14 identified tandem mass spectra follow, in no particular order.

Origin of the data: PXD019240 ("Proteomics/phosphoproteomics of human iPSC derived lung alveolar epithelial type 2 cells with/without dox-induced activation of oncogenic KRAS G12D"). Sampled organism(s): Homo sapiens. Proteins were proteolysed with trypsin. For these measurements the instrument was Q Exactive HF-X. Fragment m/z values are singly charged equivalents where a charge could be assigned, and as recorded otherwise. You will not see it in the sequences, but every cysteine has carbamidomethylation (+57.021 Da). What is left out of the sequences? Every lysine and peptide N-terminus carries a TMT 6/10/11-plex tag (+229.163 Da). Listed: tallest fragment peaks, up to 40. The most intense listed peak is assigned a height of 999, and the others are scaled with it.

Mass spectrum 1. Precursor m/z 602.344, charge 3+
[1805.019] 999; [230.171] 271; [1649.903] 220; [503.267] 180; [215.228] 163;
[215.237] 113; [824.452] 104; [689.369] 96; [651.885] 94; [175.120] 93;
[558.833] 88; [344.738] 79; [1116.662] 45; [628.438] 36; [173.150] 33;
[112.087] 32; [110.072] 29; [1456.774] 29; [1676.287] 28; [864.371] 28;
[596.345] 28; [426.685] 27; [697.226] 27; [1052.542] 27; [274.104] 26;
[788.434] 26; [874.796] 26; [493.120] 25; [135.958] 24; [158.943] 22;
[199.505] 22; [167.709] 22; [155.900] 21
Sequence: SADVSPTTEGVKR (prob. 90%)
Matched peaks:
[1805.019] 999 (prec); [230.171] 271 (cleaved tag); [1649.903] 220 (?); [503.267] 180 (b3); [215.228] 163 (?);
[215.237] 113 (?); [824.452] 104 (?); [689.369] 96 (b5); [651.885] 94 (y10^2+); [175.120] 93 (y1);
[558.833] 88 (y8^2+); [344.738] 79 (y4^2+); [1116.662] 45 (y8); [628.438] 36 (?); [173.150] 33 (?);
[112.087] 32 (imm R-NH3); [110.072] 29 (?); [1456.774] 29 (?); [1676.287] 28 (?); [864.371] 28 (?);
[596.345] 28 (prec-H2O^3+); [426.685] 27 (?); [697.226] 27 (?); [1052.542] 27 (?); [274.104] 26 (?);
[788.434] 26 (?); [874.796] 26 (?); [493.120] 25 (?); [135.958] 24 (?); [158.943] 22 (?);
[199.505] 22 (?); [167.709] 22 (?); [155.900] 21 (?)

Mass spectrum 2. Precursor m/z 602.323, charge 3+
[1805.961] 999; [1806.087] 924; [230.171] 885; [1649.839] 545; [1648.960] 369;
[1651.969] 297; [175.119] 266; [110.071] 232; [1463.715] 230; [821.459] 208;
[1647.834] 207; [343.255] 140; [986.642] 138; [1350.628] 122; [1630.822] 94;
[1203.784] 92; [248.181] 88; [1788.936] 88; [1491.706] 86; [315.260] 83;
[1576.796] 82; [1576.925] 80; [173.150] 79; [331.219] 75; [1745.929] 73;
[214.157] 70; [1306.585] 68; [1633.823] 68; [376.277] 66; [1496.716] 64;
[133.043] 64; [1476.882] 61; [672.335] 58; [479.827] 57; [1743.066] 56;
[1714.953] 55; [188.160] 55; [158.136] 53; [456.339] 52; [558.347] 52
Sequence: LLGSCCSHKER (prob. 90%)
Matched peaks:
[1805.961] 999 (?); [1806.087] 924 (?); [230.171] 885 (cleaved tag); [1649.839] 545 (?); [1648.960] 369 (?);
[1651.969] 297 (?); [175.119] 266 (y1); [110.071] 232 (imm H); [1463.715] 230 (?); [821.459] 208 (?);
[1647.834] 207 (?); [343.255] 140 (b1); [986.642] 138 (?); [1350.628] 122 (?); [1630.822] 94 (?);
[1203.784] 92 (?); [248.181] 88 (?); [1788.936] 88 (?); [1491.706] 86 (?); [315.260] 83 (a1);
[1576.796] 82 (?); [1576.925] 80 (?); [173.150] 79 (?); [331.219] 75 (y3^2+); [1745.929] 73 (?);
[214.157] 70 (?); [1306.585] 68 (?); [1633.823] 68 (?); [376.277] 66 (?); [1496.716] 64 (?);
[133.043] 64 (imm C(cam)); [1476.882] 61 (?); [672.335] 58 (?); [479.827] 57 (?); [1743.066] 56 (?);
[1714.953] 55 (?); [188.160] 55 (?); [158.136] 53 (?); [456.339] 52 (b2); [558.347] 52 (?)

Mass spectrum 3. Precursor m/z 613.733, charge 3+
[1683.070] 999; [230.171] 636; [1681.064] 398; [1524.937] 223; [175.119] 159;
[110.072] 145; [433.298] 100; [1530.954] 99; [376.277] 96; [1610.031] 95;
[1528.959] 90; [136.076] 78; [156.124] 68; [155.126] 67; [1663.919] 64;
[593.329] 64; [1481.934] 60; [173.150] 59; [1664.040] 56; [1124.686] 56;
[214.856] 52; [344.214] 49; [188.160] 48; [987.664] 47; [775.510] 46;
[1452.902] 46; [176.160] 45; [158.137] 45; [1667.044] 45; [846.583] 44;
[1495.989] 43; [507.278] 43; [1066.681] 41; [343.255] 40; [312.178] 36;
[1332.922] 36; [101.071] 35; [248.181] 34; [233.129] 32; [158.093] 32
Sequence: NYIKEKK (prob. 90%)
Matched peaks:
[1683.070] 999 (?); [230.171] 636 (cleaved tag); [1681.064] 398 (?); [1524.937] 223 (?); [175.119] 159 (?);
[110.072] 145 (?); [433.298] 100 (?); [1530.954] 99 (?); [376.277] 96 (y1); [1610.031] 95 (?);
[1528.959] 90 (?); [136.076] 78 (imm Y); [156.124] 68 (?); [155.126] 67 (?); [1663.919] 64 (?);
[593.329] 64 (?); [1481.934] 60 (?); [173.150] 59 (?); [1664.040] 56 (?); [1124.686] 56 (?);
[214.856] 52 (?); [344.214] 49 (b1); [188.160] 48 (?); [987.664] 47 (?); [775.510] 46 (?);
[1452.902] 46 (?); [176.160] 45 (?); [158.137] 45 (?); [1667.044] 45 (?); [846.583] 44 (?);
[1495.989] 43 (y6); [507.278] 43 (b2); [1066.681] 41 (?); [343.255] 40 (?); [312.178] 36 (?);
[1332.922] 36 (y5); [101.071] 35 (?); [248.181] 34 (?); [233.129] 32 (?); [158.093] 32 (?)

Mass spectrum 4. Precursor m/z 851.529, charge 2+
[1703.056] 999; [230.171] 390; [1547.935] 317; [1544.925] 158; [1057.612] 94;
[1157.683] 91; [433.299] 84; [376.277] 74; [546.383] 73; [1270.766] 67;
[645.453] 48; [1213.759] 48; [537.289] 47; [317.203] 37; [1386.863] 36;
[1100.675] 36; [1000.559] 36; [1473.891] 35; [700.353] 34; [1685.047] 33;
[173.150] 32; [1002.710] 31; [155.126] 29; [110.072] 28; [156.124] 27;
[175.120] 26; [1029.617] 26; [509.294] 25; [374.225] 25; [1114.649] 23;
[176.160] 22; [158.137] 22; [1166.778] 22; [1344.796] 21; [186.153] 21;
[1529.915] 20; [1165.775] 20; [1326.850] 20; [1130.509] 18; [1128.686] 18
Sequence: SGYYKVLGK (prob. 99%)
Matched peaks:
[1703.056] 999 (?); [230.171] 390 (cleaved tag); [1547.935] 317 (?); [1544.925] 158 (?); [1057.612] 94 (b5);
[1157.683] 91 (?); [433.299] 84 (y2); [376.277] 74 (y1); [546.383] 73 (y3); [1270.766] 67 (?);
[645.453] 48 (y4); [1213.759] 48 (?); [537.289] 47 (b3); [317.203] 37 (b1); [1386.863] 36 (?);
[1100.675] 36 (?); [1000.559] 36 (?); [1473.891] 35 (?); [700.353] 34 (b4); [1685.047] 33 (?);
[173.150] 32 (?); [1002.710] 31 (y5); [155.126] 29 (?); [110.072] 28 (?); [156.124] 27 (?);
[175.120] 26 (?); [1029.617] 26 (a5); [509.294] 25 (a3); [374.225] 25 (b2); [1114.649] 23 (?);
[176.160] 22 (?); [158.137] 22 (?); [1166.778] 22 (y6 isotope); [1344.796] 21 (?); [186.153] 21 (?);
[1529.915] 20 (?); [1165.775] 20 (y6); [1326.850] 20 (?); [1130.509] 18 (?); [1128.686] 18 (?)

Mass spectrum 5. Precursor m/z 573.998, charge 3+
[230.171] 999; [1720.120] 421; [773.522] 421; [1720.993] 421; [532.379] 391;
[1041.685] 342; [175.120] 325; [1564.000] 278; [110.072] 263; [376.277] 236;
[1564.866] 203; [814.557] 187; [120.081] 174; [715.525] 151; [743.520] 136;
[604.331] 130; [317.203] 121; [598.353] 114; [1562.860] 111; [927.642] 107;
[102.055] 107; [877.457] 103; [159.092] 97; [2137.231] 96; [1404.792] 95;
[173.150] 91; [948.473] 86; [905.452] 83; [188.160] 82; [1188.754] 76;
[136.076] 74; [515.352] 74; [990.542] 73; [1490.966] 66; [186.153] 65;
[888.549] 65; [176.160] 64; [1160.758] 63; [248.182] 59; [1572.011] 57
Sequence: SWTVEDLQKR (prob. 99%)
Matched peaks:
[230.171] 999 (cleaved tag); [1720.120] 421 (?); [773.522] 421 (y4); [1720.993] 421 (?); [532.379] 391 (y2);
[1041.685] 342 (?); [175.120] 325 (y1); [1564.000] 278 (?); [110.072] 263 (?); [376.277] 236 (?);
[1564.866] 203 (?); [814.557] 187 (?); [120.081] 174 (?); [715.525] 151 (?); [743.520] 136 (?);
[604.331] 130 (b3); [317.203] 121 (b1); [598.353] 114 (?); [1562.860] 111 (?); [927.642] 107 (?);
[102.055] 107 (imm E); [877.457] 103 (?); [159.092] 97 (imm W); [2137.231] 96 (?); [1404.792] 95 (?);
[173.150] 91 (?); [948.473] 86 (?); [905.452] 83 (?); [188.160] 82 (?); [1188.754] 76 (?);
[136.076] 74 (?); [515.352] 74 (y2-NH3); [990.542] 73 (?); [1490.966] 66 (?); [186.153] 65 (?);
[888.549] 65 (y5); [176.160] 64 (?); [1160.758] 63 (?); [248.182] 59 (?); [1572.011] 57 (?)

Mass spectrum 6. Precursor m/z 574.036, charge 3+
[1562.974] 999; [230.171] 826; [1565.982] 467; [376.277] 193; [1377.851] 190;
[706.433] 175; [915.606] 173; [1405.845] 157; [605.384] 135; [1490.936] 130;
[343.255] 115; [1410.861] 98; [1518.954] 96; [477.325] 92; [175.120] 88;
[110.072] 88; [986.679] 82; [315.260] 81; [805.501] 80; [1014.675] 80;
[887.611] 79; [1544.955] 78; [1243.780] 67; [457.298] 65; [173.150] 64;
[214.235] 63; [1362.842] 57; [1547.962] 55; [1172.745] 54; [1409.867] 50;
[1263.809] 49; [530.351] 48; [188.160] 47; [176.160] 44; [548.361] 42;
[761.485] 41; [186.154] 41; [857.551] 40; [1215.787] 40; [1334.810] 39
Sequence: LNTKVTGATK (prob. 99%)
Matched peaks:
[1562.974] 999 (?); [230.171] 826 (cleaved tag); [1565.982] 467 (?); [376.277] 193 (y1); [1377.851] 190 (y9);
[706.433] 175 (y5); [915.606] 173 (b4); [1405.845] 157 (?); [605.384] 135 (y4); [1490.936] 130 (?);
[343.255] 115 (b1); [1410.861] 98 (?); [1518.954] 96 (?); [477.325] 92 (y2); [175.120] 88 (?);
[110.072] 88 (?); [986.679] 82 (a5); [315.260] 81 (a1); [805.501] 80 (y6); [1014.675] 80 (b5);
[887.611] 79 (a4); [1544.955] 78 (?); [1243.780] 67 (b8); [457.298] 65 (b2); [173.150] 64 (?);
[214.235] 63 (?); [1362.842] 57 (?); [1547.962] 55 (?); [1172.745] 54 (b7); [1409.867] 50 (?);
[1263.809] 49 (y8); [530.351] 48 (a3); [188.160] 47 (?); [176.160] 44 (?); [548.361] 42 (y3);
[761.485] 41 (?); [186.154] 41 (?); [857.551] 40 (?); [1215.787] 40 (a8); [1334.810] 39 (?)

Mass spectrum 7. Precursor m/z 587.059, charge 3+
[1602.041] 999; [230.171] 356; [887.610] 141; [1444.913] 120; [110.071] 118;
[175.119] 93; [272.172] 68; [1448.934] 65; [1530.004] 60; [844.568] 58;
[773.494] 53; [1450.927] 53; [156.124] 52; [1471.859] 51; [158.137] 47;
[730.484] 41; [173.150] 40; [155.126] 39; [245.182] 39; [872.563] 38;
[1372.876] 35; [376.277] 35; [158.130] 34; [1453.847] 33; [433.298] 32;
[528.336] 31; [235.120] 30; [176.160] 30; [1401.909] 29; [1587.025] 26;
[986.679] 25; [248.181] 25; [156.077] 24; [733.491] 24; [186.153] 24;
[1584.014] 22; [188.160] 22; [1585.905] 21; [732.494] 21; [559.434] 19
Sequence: GEKVPKGK (prob. 90%)
Matched peaks:
[1602.041] 999 (?); [230.171] 356 (cleaved tag); [887.610] 141 (y4); [1444.913] 120 (?); [110.071] 118 (?);
[175.119] 93 (?); [272.172] 68 (?); [1448.934] 65 (?); [1530.004] 60 (?); [844.568] 58 (a4);
[773.494] 53 (b3); [1450.927] 53 (?); [156.124] 52 (?); [1471.859] 51 (?); [158.137] 47 (?);
[730.484] 41 (?); [173.150] 40 (?); [155.126] 39 (?); [245.182] 39 (?); [872.563] 38 (b4);
[1372.876] 35 (?); [376.277] 35 (y1); [158.130] 34 (?); [1453.847] 33 (?); [433.298] 32 (y2);
[528.336] 31 (?); [235.120] 30 (?); [176.160] 30 (?); [1401.909] 29 (?); [1587.025] 26 (?);
[986.679] 25 (y5); [248.181] 25 (?); [156.077] 24 (?); [733.491] 24 (?); [186.153] 24 (?);
[1584.014] 22 (?); [188.160] 22 (?); [1585.905] 21 (?); [732.494] 21 (?); [559.434] 19 (?)

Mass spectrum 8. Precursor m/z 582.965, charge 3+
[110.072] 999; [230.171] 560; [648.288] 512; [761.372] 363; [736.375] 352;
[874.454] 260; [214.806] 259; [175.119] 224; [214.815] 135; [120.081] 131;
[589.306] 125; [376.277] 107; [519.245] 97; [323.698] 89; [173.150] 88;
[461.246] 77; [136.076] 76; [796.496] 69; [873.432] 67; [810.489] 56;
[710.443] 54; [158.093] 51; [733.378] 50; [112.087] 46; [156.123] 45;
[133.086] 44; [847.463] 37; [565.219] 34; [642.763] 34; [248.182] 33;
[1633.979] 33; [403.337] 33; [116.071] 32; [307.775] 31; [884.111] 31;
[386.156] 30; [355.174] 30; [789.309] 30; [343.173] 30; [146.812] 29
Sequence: CEELLHFQASQR (prob. 99%)
Matched peaks:
[110.072] 999 (imm H); [230.171] 560 (cleaved tag); [648.288] 512 (b3); [761.372] 363 (b4); [736.375] 352 (y6);
[874.454] 260 (b5); [214.806] 259 (?); [175.119] 224 (y1); [214.815] 135 (?); [120.081] 131 (imm F);
[589.306] 125 (y5); [376.277] 107 (?); [519.245] 97 (b2); [323.698] 89 (?); [173.150] 88 (?);
[461.246] 77 (y4); [136.076] 76 (?); [796.496] 69 (?); [873.432] 67 (y7); [810.489] 56 (?);
[710.443] 54 (?); [158.093] 51 (y1-NH3); [733.378] 50 (a4); [112.087] 46 (imm R-NH3); [156.123] 45 (?);
[133.086] 44 (?); [847.463] 37 (?); [565.219] 34 (?); [642.763] 34 (?); [248.182] 33 (?);
[1633.979] 33 (?); [403.337] 33 (?); [116.071] 32 (?); [307.775] 31 (?); [884.111] 31 (?);
[386.156] 30 (?); [355.174] 30 (?); [789.309] 30 (?); [343.173] 30 (?); [146.812] 29 (?)

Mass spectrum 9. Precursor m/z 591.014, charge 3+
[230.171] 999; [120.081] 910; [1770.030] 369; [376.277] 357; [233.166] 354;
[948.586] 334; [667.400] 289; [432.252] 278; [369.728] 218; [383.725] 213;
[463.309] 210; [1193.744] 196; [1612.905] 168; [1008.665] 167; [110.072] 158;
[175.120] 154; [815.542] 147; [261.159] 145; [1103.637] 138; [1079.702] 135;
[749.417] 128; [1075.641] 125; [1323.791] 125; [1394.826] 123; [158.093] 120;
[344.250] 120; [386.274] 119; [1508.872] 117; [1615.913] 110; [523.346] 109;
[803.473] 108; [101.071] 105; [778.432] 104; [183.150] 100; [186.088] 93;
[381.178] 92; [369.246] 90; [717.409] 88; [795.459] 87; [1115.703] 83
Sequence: RPPGEPLQGFSK (prob. 99%)
Matched peaks:
[230.171] 999 (cleaved tag); [120.081] 910 (imm F); [1770.030] 369 (?); [376.277] 357 (y1); [233.166] 354 (?);
[948.586] 334 (?); [667.400] 289 (y4); [432.252] 278 (b6^2+); [369.728] 218 (?); [383.725] 213 (b5^2+);
[463.309] 210 (y2); [1193.744] 196 (?); [1612.905] 168 (?); [1008.665] 167 (?); [110.072] 158 (?);
[175.120] 154 (?); [815.542] 147 (?); [261.159] 145 (?); [1103.637] 138 (?); [1079.702] 135 (?);
[749.417] 128 (b5-NH3); [1075.641] 125 (?); [1323.791] 125 (?); [1394.826] 123 (?); [158.093] 120 (?);
[344.250] 120 (?); [386.274] 119 (b1); [1508.872] 117 (?); [1615.913] 110 (?); [523.346] 109 (?);
[803.473] 108 (?); [101.071] 105 (imm Q); [778.432] 104 (y5-NH3); [183.150] 100 (?); [186.088] 93 (?);
[381.178] 92 (int(PPGE)); [369.246] 90 (?); [717.409] 88 (?); [795.459] 87 (y5); [1115.703] 83 (?)

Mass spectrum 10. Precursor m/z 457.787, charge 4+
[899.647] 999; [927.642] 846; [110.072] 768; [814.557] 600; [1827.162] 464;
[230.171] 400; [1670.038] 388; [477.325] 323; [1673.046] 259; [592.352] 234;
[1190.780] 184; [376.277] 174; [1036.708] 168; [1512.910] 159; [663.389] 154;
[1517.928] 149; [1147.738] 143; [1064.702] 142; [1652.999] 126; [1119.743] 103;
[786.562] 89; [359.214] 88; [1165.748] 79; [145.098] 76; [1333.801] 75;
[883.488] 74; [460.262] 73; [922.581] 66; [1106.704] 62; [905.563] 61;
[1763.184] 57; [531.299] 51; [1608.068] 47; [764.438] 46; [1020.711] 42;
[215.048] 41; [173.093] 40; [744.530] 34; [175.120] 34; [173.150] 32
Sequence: IKGGIHTADTK (prob. 99%)
Matched peaks:
[899.647] 999 (a5); [927.642] 846 (b5); [110.072] 768 (imm H); [814.557] 600 (b4); [1827.162] 464 (?);
[230.171] 400 (cleaved tag); [1670.038] 388 (?); [477.325] 323 (y2); [1673.046] 259 (?); [592.352] 234 (y3);
[1190.780] 184 (?); [376.277] 174 (y1); [1036.708] 168 (a6); [1512.910] 159 (?); [663.389] 154 (y4);
[1517.928] 149 (?); [1147.738] 143 (b7-H2O); [1064.702] 142 (b6); [1652.999] 126 (?); [1119.743] 103 (?);
[786.562] 89 (a4); [359.214] 88 (?); [1165.748] 79 (b7); [145.098] 76 (int(TA-CO)); [1333.801] 75 (b9-H2O);
[883.488] 74 (y6-H2O); [460.262] 73 (?); [922.581] 66 (?); [1106.704] 62 (?); [905.563] 61 (?);
[1763.184] 57 (?); [531.299] 51 (?); [1608.068] 47 (?); [764.438] 46 (y5); [1020.711] 42 (?);
[215.048] 41 (?); [173.093] 40 (int(TA)); [744.530] 34 (?); [175.120] 34 (?); [173.150] 32 (?)

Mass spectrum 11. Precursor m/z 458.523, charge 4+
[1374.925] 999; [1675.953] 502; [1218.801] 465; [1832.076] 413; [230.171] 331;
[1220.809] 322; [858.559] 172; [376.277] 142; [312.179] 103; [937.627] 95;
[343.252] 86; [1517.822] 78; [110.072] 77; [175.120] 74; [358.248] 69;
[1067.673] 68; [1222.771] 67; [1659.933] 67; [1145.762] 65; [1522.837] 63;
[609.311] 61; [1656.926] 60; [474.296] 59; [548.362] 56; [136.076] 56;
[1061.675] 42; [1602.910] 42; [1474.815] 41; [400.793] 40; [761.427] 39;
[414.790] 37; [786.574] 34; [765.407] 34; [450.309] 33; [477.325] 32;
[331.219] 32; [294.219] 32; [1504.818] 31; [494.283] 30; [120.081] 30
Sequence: TYDREGFKK (prob. 90%)
Matched peaks:
[1374.925] 999 (?); [1675.953] 502 (?); [1218.801] 465 (?); [1832.076] 413 (?); [230.171] 331 (cleaved tag);
[1220.809] 322 (?); [858.559] 172 (?); [376.277] 142 (y1); [312.179] 103 (?); [937.627] 95 (y4);
[343.252] 86 (?); [1517.822] 78 (?); [110.072] 77 (?); [175.120] 74 (?); [358.248] 69 (?);
[1067.673] 68 (?); [1222.771] 67 (y6); [1659.933] 67 (?); [1145.762] 65 (?); [1522.837] 63 (?);
[609.311] 61 (b3); [1656.926] 60 (?); [474.296] 59 (?); [548.362] 56 (?); [136.076] 56 (imm Y);
[1061.675] 42 (?); [1602.910] 42 (?); [1474.815] 41 (?); [400.793] 40 (?); [761.427] 39 (?);
[414.790] 37 (?); [786.574] 34 (?); [765.407] 34 (b4); [450.309] 33 (?); [477.325] 32 (?);
[331.219] 32 (b1); [294.219] 32 (?); [1504.818] 31 (?); [494.283] 30 (b2); [120.081] 30 (imm F)

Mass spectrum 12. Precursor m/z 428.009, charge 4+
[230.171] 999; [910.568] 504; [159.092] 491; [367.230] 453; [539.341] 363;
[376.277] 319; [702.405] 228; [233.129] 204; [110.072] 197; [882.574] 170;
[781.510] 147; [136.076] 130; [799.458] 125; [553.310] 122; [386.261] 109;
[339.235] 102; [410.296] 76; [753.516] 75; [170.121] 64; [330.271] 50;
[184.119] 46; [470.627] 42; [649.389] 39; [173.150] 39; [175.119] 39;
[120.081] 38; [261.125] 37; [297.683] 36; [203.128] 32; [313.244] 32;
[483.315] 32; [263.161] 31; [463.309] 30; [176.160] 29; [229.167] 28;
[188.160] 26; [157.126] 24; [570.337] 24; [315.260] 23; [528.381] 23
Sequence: HWKPYYK (prob. 99%)
Matched peaks:
[230.171] 999 (cleaved tag); [910.568] 504 (b3); [159.092] 491 (imm W); [367.230] 453 (b1); [539.341] 363 (y2);
[376.277] 319 (y1); [702.405] 228 (y3); [233.129] 204 (int(PY-CO)); [110.072] 197 (imm H); [882.574] 170 (a3);
[781.510] 147 (?); [136.076] 130 (imm Y); [799.458] 125 (y4); [553.310] 122 (b2); [386.261] 109 (?);
[339.235] 102 (a1); [410.296] 76 (?); [753.516] 75 (?); [170.121] 64 (?); [330.271] 50 (?);
[184.119] 46 (b1^2+); [470.627] 42 (?); [649.389] 39 (?); [173.150] 39 (?); [175.119] 39 (?);
[120.081] 38 (?); [261.125] 37 (int(PY)); [297.683] 36 (?); [203.128] 32 (?); [313.244] 32 (?);
[483.315] 32 (?); [263.161] 31 (?); [463.309] 30 (?); [176.160] 29 (?); [229.167] 28 (?);
[188.160] 26 (?); [157.126] 24 (?); [570.337] 24 (?); [315.260] 23 (?); [528.381] 23 (?)

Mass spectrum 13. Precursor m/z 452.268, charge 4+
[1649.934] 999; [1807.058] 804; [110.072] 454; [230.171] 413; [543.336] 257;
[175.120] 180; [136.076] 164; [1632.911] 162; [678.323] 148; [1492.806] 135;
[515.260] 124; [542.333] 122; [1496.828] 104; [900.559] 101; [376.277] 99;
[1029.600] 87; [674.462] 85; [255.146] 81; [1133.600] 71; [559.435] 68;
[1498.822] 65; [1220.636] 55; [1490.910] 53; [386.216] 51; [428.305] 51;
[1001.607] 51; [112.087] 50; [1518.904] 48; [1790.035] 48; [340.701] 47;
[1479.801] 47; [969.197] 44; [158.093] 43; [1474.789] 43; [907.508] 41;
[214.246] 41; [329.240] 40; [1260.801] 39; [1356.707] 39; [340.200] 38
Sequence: KSPEEMKNR (prob. 90%)
Matched peaks:
[1649.934] 999 (?); [1807.058] 804 (?); [110.072] 454 (?); [230.171] 413 (cleaved tag); [543.336] 257 (?);
[175.120] 180 (y1); [136.076] 164 (?); [1632.911] 162 (?); [678.323] 148 (?); [1492.806] 135 (?);
[515.260] 124 (?); [542.333] 122 (?); [1496.828] 104 (?); [900.559] 101 (b4); [376.277] 99 (?);
[1029.600] 87 (b5); [674.462] 85 (b2); [255.146] 81 (?); [1133.600] 71 (?); [559.435] 68 (a1);
[1498.822] 65 (?); [1220.636] 55 (?); [1490.910] 53 (?); [386.216] 51 (?); [428.305] 51 (?);
[1001.607] 51 (a5); [112.087] 50 (imm R-NH3); [1518.904] 48 (?); [1790.035] 48 (?); [340.701] 47 (?);
[1479.801] 47 (?); [969.197] 44 (?); [158.093] 43 (y1-NH3); [1474.789] 43 (?); [907.508] 41 (?);
[214.246] 41 (?); [329.240] 40 (?); [1260.801] 39 (?); [1356.707] 39 (?); [340.200] 38 (?)

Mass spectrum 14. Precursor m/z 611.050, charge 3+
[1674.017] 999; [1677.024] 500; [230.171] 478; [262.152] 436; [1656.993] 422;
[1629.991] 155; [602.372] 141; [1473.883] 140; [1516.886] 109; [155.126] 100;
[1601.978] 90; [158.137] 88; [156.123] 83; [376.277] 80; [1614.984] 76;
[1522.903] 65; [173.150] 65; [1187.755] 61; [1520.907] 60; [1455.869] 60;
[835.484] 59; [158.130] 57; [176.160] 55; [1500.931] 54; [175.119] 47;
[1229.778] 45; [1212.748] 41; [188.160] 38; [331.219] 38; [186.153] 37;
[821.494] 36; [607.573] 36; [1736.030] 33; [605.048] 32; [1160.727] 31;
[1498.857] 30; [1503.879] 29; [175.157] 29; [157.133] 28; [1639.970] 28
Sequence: TANKVTRPEK (prob. 90%)
Matched peaks:
[1674.017] 999 (?); [1677.024] 500 (?); [230.171] 478 (cleaved tag); [262.152] 436 (?); [1656.993] 422 (?);
[1629.991] 155 (?); [602.372] 141 (y3); [1473.883] 140 (?); [1516.886] 109 (?); [155.126] 100 (?);
[1601.978] 90 (?); [158.137] 88 (?); [156.123] 83 (?); [376.277] 80 (y1); [1614.984] 76 (?);
[1522.903] 65 (?); [173.150] 65 (?); [1187.755] 61 (?); [1520.907] 60 (?); [1455.869] 60 (b9);
[835.484] 59 (?); [158.130] 57 (?); [176.160] 55 (?); [1500.931] 54 (y9); [175.119] 47 (?);
[1229.778] 45 (b7); [1212.748] 41 (b7-NH3); [188.160] 38 (?); [331.219] 38 (b1); [186.153] 37 (?);
[821.494] 36 (?); [607.573] 36 (?); [1736.030] 33 (?); [605.048] 32 (prec-H2O^3+); [1160.727] 31 (?);
[1498.857] 30 (?); [1503.879] 29 (?); [175.157] 29 (?); [157.133] 28 (?); [1639.970] 28 (?)